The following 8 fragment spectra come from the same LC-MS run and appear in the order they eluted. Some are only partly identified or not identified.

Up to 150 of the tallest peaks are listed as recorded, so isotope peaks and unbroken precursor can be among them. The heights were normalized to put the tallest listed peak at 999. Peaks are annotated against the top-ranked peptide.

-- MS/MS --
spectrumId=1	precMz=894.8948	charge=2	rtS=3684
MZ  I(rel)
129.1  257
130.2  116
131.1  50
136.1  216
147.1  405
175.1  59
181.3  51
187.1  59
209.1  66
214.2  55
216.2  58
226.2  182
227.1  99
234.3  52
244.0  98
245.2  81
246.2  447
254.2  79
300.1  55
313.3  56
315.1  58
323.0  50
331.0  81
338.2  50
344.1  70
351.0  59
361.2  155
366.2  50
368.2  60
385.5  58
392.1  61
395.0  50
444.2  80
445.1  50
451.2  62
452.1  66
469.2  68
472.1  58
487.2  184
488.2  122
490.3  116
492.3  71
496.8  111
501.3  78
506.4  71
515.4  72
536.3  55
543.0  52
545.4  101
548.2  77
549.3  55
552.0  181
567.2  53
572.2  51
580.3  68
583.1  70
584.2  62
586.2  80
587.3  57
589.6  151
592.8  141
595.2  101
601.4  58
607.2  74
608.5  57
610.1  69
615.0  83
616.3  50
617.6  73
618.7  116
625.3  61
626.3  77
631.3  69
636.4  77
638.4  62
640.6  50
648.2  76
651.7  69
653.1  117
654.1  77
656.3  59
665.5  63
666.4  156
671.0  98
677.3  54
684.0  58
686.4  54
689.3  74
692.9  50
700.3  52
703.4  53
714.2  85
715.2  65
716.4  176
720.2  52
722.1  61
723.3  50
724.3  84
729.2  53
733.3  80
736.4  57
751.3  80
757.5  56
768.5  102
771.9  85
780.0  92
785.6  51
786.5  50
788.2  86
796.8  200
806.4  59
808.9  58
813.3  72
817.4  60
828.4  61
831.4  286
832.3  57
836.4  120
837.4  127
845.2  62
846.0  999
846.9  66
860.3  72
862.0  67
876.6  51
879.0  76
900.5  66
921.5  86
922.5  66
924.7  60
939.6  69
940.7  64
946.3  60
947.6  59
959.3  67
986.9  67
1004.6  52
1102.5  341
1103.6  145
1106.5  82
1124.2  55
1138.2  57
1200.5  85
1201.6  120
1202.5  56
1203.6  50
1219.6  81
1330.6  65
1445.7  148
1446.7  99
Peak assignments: 129.1 [a1+ or y1-H2O+], 147.1 [y1+], 216.2 [a2+], 226.2 [b2-H2O+], 244.0 [b2+], 246.2 [y2+], 331.0 [b3+], 361.2 [y3+], 444.2 [b4+], 490.3 [y4+], 501.3 [b5+], 716.4 [b7+], 724.3 [y14-H3PO4++], 831.4 [b8+], 832.3 [b8+ isotope], 846.0 [parent-H3PO4++], 900.5 [b9-H3PO4+], 1102.5 [b11-H3PO4+], 1103.6 [b11-H3PO4+ isotope], 1200.5 [b11+], 1201.6 [b12-H3PO4+], 1202.5 [b12-H3PO4+ isotope], 1330.6 [b13-H3PO4+], 1445.7 [b14-H3PO4+], 1446.7 [b14-H3PO4+ isotope]
First choice: RSSIGSQDS[Phospho]SDVEDVK
How sure: 0.75
Next best: RSSIGSQDSS[Phospho]DVEDVK (0.20)
Source protein: Stationary phase protein 4 (SPG4, Q04438) | Location: 58-73 | Measured neutral mass: 1787.775 Da

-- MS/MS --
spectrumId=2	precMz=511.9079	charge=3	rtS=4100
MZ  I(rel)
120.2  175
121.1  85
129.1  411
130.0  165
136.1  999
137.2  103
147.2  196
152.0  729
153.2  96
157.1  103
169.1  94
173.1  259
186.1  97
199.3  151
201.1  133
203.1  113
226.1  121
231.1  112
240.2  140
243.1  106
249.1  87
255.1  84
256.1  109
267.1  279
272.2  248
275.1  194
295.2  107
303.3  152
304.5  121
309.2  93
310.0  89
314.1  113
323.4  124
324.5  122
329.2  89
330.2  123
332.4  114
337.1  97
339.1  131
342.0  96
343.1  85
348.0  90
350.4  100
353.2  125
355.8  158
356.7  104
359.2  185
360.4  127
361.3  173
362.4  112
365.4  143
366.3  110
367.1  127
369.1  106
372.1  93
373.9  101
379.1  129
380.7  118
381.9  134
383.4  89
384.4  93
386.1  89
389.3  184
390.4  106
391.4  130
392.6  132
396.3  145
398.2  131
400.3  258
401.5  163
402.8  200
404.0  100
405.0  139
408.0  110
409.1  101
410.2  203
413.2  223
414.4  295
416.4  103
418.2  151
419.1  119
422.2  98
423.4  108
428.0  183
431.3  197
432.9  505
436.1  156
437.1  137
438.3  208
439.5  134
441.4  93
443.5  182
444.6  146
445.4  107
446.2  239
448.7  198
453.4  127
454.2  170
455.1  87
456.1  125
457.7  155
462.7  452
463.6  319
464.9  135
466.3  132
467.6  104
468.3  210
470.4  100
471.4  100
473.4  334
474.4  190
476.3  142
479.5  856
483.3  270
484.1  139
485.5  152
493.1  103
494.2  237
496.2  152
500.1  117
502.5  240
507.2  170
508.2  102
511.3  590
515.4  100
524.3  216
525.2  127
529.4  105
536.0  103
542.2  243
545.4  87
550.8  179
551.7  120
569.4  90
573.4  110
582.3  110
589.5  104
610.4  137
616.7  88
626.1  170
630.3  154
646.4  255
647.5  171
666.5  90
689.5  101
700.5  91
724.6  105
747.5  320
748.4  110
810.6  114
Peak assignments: 120.2 [Imm-F], 129.1 [y1-H2O+], 147.2 [y1+], 186.1 [b2+], 275.1 [y2+], 389.3 [y3+], 473.4 [b9++], 479.5 [parent-H3PO4+++], 502.5 [y4+], 589.5 [y5+], 646.4 [y6+], 747.5 [y7+], 748.4 [y7+ isotope]
First choice: ANSES[Phospho]AFTGSLNKK
How sure: 0.70
Next best: ANSESAFT[Phospho]GSLNKK (0.20); ANS[Phospho]ESAFTGSLNKK (0.10)
Source protein: Guanine nucleotide exchange factor LTE1 (LTE1, P07866) | Location: 1026-1039 | Measured neutral mass: 1532.702 Da

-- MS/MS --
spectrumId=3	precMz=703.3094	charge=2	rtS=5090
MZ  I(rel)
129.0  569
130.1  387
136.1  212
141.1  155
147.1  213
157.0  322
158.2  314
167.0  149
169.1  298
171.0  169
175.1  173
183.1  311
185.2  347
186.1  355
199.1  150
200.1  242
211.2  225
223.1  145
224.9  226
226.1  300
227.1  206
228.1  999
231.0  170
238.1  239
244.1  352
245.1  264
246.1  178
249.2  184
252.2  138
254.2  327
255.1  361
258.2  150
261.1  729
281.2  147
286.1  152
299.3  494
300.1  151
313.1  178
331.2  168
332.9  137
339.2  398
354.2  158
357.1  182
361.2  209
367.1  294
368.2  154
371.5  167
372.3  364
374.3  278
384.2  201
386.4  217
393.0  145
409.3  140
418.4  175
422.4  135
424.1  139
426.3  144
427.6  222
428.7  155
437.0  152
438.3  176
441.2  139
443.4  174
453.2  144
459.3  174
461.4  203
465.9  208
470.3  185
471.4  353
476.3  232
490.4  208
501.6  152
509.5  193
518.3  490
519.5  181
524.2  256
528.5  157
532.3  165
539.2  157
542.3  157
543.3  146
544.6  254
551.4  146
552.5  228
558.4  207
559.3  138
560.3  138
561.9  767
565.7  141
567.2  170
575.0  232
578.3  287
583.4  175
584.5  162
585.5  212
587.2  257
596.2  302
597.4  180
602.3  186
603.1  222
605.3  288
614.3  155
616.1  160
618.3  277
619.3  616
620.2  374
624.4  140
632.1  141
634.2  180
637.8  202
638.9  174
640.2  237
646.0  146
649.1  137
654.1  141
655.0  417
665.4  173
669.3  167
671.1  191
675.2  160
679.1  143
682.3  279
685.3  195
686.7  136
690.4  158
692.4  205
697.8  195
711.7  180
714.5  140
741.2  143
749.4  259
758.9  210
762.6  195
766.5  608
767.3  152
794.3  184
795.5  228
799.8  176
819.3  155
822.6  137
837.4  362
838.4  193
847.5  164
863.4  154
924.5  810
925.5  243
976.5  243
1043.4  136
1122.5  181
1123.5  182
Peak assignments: 129.0 [y1-H2O+], 147.1 [y1+], 169.1 [b2-NH3+], 186.1 [b2+], 255.1 [b3-H3PO4+], 261.1 [y2+], 374.3 [y3+], 384.2 [b4-H3PO4+], 518.3 [y5+], 542.3 [b6-H3PO4+], 561.9 [y11-H3PO4++], 619.3 [y6+], 640.2 [b6+], 766.5 [y7+], 767.3 [y7+ isotope], 837.4 [y8+], 838.4 [y8+ isotope], 924.5 [y9+], 925.5 [y9+ isotope], 1122.5 [y11-H3PO4+]
First choice: ANS[Phospho]ESAFTGSLNK
How sure: 0.98
Next best: nothing close
Source protein: Guanine nucleotide exchange factor LTE1 (LTE1, P07866) | Location: 1026-1038 | Measured neutral mass: 1404.604 Da

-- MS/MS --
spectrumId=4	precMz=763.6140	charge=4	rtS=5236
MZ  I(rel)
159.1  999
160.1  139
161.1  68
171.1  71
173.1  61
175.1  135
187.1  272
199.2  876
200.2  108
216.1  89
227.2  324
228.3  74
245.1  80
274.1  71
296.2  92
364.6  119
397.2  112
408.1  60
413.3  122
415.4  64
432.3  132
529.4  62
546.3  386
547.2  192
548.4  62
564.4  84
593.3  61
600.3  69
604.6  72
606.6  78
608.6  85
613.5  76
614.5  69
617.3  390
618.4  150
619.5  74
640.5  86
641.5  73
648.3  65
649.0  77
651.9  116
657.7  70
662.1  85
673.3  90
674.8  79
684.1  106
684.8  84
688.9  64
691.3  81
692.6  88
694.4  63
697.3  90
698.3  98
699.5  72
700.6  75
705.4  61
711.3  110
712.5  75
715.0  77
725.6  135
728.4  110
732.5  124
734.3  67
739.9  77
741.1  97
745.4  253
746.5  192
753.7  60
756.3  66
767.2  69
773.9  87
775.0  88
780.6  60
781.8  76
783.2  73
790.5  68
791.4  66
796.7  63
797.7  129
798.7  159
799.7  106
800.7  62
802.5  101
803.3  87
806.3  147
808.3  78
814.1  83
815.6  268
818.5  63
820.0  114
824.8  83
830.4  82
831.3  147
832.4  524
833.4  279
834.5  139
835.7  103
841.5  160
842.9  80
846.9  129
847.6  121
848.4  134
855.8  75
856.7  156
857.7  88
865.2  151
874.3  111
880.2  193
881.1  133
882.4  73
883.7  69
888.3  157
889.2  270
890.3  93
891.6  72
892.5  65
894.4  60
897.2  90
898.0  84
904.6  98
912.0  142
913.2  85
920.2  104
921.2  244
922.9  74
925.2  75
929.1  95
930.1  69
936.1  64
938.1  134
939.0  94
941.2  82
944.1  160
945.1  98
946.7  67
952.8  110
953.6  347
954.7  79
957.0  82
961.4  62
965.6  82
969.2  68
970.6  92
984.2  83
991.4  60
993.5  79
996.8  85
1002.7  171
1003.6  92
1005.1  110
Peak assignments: 175.1 [y1+], 199.2 [a2+], 227.2 [b2+], 296.2 [b3-H2O+], 397.2 [b4-H2O+], 432.3 [y4+], 546.3 [y5+], 617.3 [y6+], 618.4 [y6+ isotope], 745.4 [y7+], 832.4 [y8+], 833.4 [y8+ isotope], 953.6 [y18++], 1002.7 [y10+], 1003.6 [y10+ isotope], 1005.1 [b19-H3PO4++]
First choice: LLSTPS[Phospho]PVNRSHNSS[Phospho]PTNGLSQANGTVR
How sure: 0.30
Next best: LLST[Phospho]PSPVNRSHNSS[Phospho]PTNGLSQANGTVR (0.10); LLSTPSPVNRSHNS[Phospho]S[Phospho]PTNGLSQANGTVR (0.10); LLST[Phospho]PS[Phospho]PVNRSHNSSPTNGLSQANGTVR (0.10)
Measured neutral mass: 3050.427 Da

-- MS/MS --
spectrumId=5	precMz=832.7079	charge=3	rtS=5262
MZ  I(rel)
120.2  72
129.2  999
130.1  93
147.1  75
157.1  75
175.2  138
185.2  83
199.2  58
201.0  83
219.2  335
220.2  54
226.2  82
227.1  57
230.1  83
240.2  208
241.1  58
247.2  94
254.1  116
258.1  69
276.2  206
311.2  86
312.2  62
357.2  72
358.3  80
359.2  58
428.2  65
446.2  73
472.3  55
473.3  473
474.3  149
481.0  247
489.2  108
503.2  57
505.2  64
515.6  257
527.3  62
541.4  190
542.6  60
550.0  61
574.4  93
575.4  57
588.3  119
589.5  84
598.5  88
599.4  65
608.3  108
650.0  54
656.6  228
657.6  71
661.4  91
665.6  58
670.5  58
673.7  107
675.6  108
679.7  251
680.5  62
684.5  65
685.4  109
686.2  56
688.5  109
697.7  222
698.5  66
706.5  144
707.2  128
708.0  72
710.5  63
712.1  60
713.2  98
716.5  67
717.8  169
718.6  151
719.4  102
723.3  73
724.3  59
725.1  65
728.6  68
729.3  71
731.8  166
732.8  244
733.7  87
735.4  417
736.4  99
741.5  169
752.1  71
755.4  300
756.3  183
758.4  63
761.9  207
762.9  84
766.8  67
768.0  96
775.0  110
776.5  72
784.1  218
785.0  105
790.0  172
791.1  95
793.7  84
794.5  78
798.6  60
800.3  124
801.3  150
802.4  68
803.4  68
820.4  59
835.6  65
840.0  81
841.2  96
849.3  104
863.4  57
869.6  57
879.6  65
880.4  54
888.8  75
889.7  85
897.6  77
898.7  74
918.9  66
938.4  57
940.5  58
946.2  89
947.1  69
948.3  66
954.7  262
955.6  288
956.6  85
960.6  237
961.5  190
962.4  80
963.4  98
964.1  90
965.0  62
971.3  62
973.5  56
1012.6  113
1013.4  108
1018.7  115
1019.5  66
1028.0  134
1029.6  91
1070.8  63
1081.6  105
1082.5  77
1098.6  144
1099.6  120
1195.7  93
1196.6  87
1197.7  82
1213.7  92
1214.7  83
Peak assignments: 157.1 [y1-H2O+], 175.2 [y1+], 219.2 [a2+], 247.2 [b2+], 357.2 [b3-H2O+], 473.3 [y4+], 474.3 [y4+ isotope], 481.0 [y8++], 489.2 [b4+], 588.3 [y5+], 656.6 [y11++], 685.4 [b12++], 735.4 [y6+], 736.4 [y6+ isotope], 741.5 [y13-H3PO4++], 800.3 [parent-H3PO4+++], 820.4 [b7+], 863.4 [y7+], 960.6 [y8+], 963.4 [b17-H3PO4++], 1012.6 [b17++ or y18-H3PO4++], 1029.6 [y9-H3PO4+], 1213.7 [y11-H3PO4+], 1214.7 [y11-H3PO4+ isotope]
First choice: VFKNDESPST[Phospho]PSS[Phospho]PKFDQGLR
How sure: 0.55
Next best: VFKNDESPS[Phospho]TPSS[Phospho]PKFDQGLR (0.25); VFKNDES[Phospho]PSTPSS[Phospho]PKFDQGLR (0.10)
Source protein: Protein SKG3 (SKG3, Q06315) | Location: 19-39 | Measured neutral mass: 2495.102 Da

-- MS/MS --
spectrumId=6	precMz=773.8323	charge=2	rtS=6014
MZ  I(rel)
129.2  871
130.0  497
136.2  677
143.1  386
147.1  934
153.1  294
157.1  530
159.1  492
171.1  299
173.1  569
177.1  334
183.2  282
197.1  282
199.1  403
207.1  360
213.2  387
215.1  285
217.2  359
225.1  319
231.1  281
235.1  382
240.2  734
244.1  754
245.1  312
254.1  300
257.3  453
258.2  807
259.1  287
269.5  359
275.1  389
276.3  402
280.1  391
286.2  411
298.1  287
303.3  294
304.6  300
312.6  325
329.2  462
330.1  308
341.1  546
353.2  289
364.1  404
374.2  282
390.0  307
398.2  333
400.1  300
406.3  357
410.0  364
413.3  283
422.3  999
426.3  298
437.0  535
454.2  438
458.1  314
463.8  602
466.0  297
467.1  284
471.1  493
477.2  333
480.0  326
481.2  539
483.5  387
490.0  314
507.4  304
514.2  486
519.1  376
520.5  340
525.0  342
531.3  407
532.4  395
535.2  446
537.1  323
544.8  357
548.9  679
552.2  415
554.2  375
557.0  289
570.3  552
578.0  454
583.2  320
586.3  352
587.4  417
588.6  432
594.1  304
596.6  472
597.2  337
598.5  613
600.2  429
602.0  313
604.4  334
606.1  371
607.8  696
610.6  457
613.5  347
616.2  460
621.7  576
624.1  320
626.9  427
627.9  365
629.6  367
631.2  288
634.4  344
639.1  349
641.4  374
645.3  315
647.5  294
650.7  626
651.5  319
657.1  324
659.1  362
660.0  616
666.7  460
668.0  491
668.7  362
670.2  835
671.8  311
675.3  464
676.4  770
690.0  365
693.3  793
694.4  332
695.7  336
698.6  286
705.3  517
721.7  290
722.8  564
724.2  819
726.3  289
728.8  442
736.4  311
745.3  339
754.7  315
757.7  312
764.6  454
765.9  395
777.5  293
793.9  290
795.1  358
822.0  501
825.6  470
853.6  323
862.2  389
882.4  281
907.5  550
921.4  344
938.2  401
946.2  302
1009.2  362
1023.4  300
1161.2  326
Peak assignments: 147.1 [y1+], 197.1 [a2+], 225.1 [b2+], 240.2 [b3-H3PO4+], 275.1 [y2+], 341.1 [b4-H3PO4+], 422.3 [y3+], 535.2 [y4+], 554.2 [b5+], 570.3 [b6-H3PO4+]
First choice: GS[Phospho]ITDNDNDLFQK
How sure: 0.70
Next best: GSIT[Phospho]DNDNDLFQK (0.30)
Source protein: Transcriptional activator/repressor GIS1 (GIS1, Q03833) | Location: 350-362 | Measured neutral mass: 1545.650 Da

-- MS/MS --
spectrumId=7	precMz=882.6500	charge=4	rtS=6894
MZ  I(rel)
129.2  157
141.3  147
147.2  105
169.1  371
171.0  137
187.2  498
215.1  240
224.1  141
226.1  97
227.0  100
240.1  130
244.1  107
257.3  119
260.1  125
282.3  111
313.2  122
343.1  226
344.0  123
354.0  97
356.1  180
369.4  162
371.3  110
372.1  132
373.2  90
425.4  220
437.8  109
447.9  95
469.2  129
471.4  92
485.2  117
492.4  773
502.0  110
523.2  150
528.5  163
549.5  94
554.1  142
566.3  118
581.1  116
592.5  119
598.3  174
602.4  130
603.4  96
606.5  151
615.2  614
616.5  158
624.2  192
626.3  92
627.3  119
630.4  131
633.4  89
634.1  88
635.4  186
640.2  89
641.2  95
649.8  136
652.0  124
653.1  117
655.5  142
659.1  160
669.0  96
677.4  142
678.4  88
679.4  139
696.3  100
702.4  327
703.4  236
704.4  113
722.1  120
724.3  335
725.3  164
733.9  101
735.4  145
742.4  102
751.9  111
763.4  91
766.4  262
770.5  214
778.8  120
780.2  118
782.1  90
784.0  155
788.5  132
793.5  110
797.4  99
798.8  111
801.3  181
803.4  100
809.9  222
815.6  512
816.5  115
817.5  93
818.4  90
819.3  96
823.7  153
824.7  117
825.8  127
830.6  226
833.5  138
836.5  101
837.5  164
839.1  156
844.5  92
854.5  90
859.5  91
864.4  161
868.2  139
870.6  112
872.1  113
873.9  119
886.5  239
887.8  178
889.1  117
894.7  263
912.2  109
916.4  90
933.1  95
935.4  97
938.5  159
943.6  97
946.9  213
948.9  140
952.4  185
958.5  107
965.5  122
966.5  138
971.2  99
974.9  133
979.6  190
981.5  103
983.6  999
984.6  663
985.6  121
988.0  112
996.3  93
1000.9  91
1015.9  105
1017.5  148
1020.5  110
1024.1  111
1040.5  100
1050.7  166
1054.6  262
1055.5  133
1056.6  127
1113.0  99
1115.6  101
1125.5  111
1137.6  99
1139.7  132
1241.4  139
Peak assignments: 129.2 [y1-H2O+], 147.2 [y1+], 187.2 [a2+], 215.1 [b2+], 343.1 [b3+], 492.4 [y9++], 598.3 [y5-NH3+], 615.2 [y5+], 702.4 [y6+], 797.4 [y7-H2O+], 815.6 [y7+ or b15++], 886.5 [y8+], 965.5 [y9-H2O+], 983.6 [y9+], 984.6 [y9+ isotope], 1054.6 [y10+], 1055.5 [y10+ isotope]
First choice: DVQKPSDGPS[Phospho]ATAS[Phospho]ENEQAAASTAAPALSPEEIK
How sure: 0.20
Next best: DVQKPSDGPS[Phospho]AT[Phospho]ASENEQAAASTAAPALSPEEIK (0.20); DVQKPS[Phospho]DGPS[Phospho]ATASENEQAAASTAAPALSPEEIK (0.10); DVQKPSDGPSAT[Phospho]AS[Phospho]ENEQAAASTAAPALSPEEIK (0.10)
Measured neutral mass: 3526.571 Da

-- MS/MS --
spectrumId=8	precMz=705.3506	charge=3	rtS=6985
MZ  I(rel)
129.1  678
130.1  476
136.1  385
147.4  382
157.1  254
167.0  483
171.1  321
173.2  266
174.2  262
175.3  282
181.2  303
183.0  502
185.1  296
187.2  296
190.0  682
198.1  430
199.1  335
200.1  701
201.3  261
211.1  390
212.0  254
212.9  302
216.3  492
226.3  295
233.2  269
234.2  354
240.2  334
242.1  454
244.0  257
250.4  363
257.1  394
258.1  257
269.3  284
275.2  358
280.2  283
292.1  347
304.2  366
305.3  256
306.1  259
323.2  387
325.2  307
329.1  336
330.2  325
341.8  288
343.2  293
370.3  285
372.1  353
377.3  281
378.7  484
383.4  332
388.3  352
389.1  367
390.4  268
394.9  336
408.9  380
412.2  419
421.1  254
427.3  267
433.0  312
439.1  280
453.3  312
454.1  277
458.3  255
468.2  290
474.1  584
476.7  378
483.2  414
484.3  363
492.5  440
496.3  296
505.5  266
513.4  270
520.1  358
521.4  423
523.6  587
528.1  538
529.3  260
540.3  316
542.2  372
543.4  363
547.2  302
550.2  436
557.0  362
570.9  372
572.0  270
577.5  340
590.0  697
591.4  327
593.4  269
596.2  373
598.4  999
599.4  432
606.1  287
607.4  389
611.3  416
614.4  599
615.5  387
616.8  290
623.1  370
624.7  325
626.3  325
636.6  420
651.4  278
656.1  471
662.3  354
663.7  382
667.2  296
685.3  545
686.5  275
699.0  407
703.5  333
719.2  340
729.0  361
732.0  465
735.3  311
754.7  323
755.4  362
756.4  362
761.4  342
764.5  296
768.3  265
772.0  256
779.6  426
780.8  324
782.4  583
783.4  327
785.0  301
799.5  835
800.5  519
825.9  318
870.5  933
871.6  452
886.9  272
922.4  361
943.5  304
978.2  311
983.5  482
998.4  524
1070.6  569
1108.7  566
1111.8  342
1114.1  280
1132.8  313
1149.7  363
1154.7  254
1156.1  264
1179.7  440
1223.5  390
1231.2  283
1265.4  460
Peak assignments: 136.1 [Imm-Y], 275.2 [y2+], 343.2 [y6++], 370.3 [y3-H2O+ or b4-H2O+], 388.3 [y3+ or b4+], 492.5 [y9++], 598.4 [y5+], 599.4 [y5+ isotope], 623.1 [b11++], 656.1 [b6+], 685.3 [y6+], 686.5 [y6+ isotope], 764.5 [y14-H3PO4++], 799.5 [y7+], 800.5 [y7+ isotope], 870.5 [y8+], 871.6 [y8+ isotope], 983.5 [y9+], 1070.6 [y10+]
First choice: TNTATS[Phospho]PYQSLANSPLIQK
How sure: 0.70
Next best: TNTAT[Phospho]SPYQSLANSPLIQK (0.20)
Source protein: Anaphase-promoting complex subunit CDC16 (CDC16, P09798) | Location: 90-108 | Measured neutral mass: 2113.030 Da

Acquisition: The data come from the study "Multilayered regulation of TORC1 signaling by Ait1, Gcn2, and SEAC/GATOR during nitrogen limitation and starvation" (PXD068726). Taxonomy: Saccharomyces cerevisiae. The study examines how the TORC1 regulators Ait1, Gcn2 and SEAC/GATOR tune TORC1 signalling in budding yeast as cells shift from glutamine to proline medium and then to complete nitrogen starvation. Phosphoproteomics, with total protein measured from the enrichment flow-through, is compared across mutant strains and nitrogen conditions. Digestion was done with trypsin. Data were collected on Orbitrap Fusion Lumos. MS2 resolution: low (0.5 m/z tolerance).